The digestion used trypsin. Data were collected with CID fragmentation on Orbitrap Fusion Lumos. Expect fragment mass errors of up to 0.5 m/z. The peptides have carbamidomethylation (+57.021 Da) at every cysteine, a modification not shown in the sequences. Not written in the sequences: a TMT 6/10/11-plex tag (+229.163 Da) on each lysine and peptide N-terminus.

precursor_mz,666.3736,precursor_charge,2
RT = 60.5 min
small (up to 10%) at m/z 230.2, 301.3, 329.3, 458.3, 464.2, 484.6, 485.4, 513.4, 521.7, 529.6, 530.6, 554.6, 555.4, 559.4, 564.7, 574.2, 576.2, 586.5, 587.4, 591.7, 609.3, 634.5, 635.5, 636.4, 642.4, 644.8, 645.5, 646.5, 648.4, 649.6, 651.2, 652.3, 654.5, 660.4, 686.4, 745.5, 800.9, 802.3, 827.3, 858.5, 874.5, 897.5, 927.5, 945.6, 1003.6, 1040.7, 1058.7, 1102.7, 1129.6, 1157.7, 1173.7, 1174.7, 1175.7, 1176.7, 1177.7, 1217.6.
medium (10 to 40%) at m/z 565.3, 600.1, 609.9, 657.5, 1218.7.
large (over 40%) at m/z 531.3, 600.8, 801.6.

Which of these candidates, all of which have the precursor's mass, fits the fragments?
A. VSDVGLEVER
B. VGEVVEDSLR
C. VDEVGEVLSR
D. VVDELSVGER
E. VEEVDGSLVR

Answer E: VEEVDGSLVR. Tally of matched b and y ions: 8 for A, 3 for B, 5 for C, 4 for D and 14 for E.

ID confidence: secure, 99%
Fragment matches:
301.3  a_1
329.3  b_1
458.3  b_2
513.4  y_5-H2O
531.3  y_5
559.4  a_3
587.4  b_3
646.5  y_6
657.5  precursor-H2O 2+
686.4  b_4
745.5  y_7
801.6  b_5
858.5  b_6
874.5  y_8
927.5  b_7-H2O
945.6  b_7
1003.6  y_9
1040.7  b_8-H2O
1058.7  b_8
1157.7  b_9